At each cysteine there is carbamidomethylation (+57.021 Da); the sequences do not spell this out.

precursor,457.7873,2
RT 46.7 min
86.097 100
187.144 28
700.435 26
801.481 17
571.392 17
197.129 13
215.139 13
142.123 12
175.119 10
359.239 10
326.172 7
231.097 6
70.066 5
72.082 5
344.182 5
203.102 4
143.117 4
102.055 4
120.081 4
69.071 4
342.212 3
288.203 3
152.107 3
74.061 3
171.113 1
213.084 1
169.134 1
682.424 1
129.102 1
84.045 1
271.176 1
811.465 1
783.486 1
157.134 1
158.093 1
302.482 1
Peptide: ITELVAIR
Probability: 0.99
Molecular formula: C41H75N11O12
Calculated mass: 913.5597 Da
Precursor error: +0.4 ppm
Share of listed intensity explained: 89%
Bonds covered: 6 of 7
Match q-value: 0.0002
Order not fixed by the main ion series: L4-V5
Peak assignments: y1 at 175.119, y2 at 288.203, y3 at 359.239, y5 at 571.392, y6 at 700.435, y7 at 801.481, b2 at 215.139, b3 at 344.182, y1-NH3 at 158.093, y2-NH3 at 271.176, y3-NH3 at 342.212, y6-H2O at 682.424, b2-H2O at 197.129, b3-H2O at 326.172, a2 at 187.144, int(VA-CO) at 143.117, int(VA) at 171.113, int(TE-CO) at 203.102, int(TE) at 231.097, imm(V) at 72.082, imm(T) at 74.061, imm(E-H2O) at 84.045, imm(L/I) at 86.097, imm(E) at 102.055

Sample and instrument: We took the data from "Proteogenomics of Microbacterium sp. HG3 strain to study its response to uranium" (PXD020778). Taxon: Microbacterium sp. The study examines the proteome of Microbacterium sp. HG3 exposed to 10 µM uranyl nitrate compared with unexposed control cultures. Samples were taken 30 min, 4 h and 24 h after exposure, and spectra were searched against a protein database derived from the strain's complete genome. Conditions of this sample: strain: HG3. The sample was digested using trypsin. The peptides were measured on Q Exactive HF.